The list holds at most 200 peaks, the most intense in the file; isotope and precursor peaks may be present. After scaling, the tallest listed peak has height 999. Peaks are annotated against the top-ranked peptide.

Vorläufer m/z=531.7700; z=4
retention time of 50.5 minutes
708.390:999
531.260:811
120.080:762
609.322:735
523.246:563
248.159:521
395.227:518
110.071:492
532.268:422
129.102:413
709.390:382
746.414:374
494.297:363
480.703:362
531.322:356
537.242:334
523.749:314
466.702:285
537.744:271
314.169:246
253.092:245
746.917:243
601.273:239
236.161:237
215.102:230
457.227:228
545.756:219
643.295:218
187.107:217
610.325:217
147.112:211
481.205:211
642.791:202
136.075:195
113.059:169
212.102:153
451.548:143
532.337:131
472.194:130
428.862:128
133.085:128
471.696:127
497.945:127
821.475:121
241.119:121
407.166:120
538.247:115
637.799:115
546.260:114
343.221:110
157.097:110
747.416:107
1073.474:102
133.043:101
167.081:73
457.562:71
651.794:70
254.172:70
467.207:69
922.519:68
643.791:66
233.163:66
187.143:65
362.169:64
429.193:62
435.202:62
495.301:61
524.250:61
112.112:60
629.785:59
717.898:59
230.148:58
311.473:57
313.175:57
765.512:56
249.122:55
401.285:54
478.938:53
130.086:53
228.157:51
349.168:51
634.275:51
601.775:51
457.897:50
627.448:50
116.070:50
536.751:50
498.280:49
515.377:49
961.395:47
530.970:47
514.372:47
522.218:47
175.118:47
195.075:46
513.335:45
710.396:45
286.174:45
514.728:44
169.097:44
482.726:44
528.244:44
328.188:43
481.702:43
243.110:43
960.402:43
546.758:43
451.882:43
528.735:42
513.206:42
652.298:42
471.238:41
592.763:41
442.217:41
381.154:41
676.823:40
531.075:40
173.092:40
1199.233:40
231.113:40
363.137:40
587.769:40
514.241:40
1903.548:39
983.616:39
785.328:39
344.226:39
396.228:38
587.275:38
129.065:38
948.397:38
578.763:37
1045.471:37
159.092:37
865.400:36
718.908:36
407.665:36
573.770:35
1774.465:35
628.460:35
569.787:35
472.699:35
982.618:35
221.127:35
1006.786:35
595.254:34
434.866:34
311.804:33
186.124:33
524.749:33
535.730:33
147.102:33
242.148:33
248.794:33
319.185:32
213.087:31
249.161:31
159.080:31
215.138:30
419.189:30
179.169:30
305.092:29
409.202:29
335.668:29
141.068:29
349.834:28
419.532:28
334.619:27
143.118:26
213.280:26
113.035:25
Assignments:
m/z 110.07: Imm-H
m/z 116.07: y2-NH3 2+
m/z 120.08: Imm-F
m/z 129.10: y1-H2O
m/z 130.09: y1-NH3
m/z 133.04: Imm-C(cam)
m/z 147.11: y1
m/z 186.12: internal KG
m/z 187.11: internal VD-CO
m/z 187.14: internal TL-CO
m/z 215.10: internal VD
m/z 215.14: internal TL
m/z 221.13: internal FT-CO
m/z 230.15: y2-H2O
m/z 231.11: internal FT-H2O
m/z 242.15: internal IQ
m/z 248.16: y2
m/z 249.12: internal FT
m/z 249.16: y2 M+1
m/z 253.09: b2
m/z 305.09: internal GSC(+57.02)
m/z 314.17: internal VDV
m/z 362.17: internal DVF
m/z 363.14: b3-H2O
m/z 381.15: b3
m/z 395.23: y3
m/z 396.23: y3 M+1
m/z 407.17: b7 2+
m/z 407.67: b7 2+ M+1
m/z 434.87: b11 3+
m/z 435.20: b11 3+ M+1
m/z 471.70: b8-H2O 2+
m/z 472.19: b8-NH3 2+
m/z 472.70: b8-NH3 2+ M+1
m/z 480.70: b8 2+
m/z 481.21: b8 2+ M+1
m/z 494.30: y4
m/z 495.30: y4 M+1
m/z 528.24: b9-H2O 2+
m/z 528.74: b9-NH3 2+
m/z 537.24: b9 2+
m/z 537.74: b9 2+ M+1
m/z 538.25: b9 2+ M+2
m/z 592.76: b10-NH3 2+
m/z 601.27: b10 2+
m/z 601.78: b10 2+ M+1
m/z 609.32: y5
m/z 610.33: y5 M+1
m/z 642.79: b11-H2O 2+
m/z 643.30: b11-H2O 2+ M+1
m/z 643.79: b11-H2O 2+ M+2
m/z 651.79: b11 2+
m/z 652.30: b11 2+ M+1
m/z 708.39: y6
m/z 709.39: y6 M+1
m/z 710.40: y6 M+2
m/z 821.48: y7
m/z 922.52: y8
m/z 960.40: b8
m/z 1073.47: b9
Best hit: HDQKGSC(+57.02)FIQTLVDVFTK via the M+1 peak
How sure: fairly high, 90%
Calculated mass: 2122.0517 Da
Backbone bonds with an ion: 13 of 17
From protein: Caspase-14 (CASP14, P31944)
Residues: 180-197
Protein's organism: Homo sapiens
Looks chimeric with: VGGQEHFAHLLILR, charge 3, m/z 530.64; its peaks: b2 157.10, y1 175.12, y3 401.29, y4 514.37, y5 627.45, y8 982.62

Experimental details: The sample was prepared from Homo sapiens. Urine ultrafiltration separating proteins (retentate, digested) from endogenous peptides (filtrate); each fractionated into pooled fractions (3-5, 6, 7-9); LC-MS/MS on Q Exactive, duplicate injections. Sample conditions: material: urine; clinical group: healthy; extract: protein fraction (ultrafiltration retentate, digested); fraction: fraction 7-9; method: LC-MS/MS, Q Exactive. MS/MS fragmentation: HCD.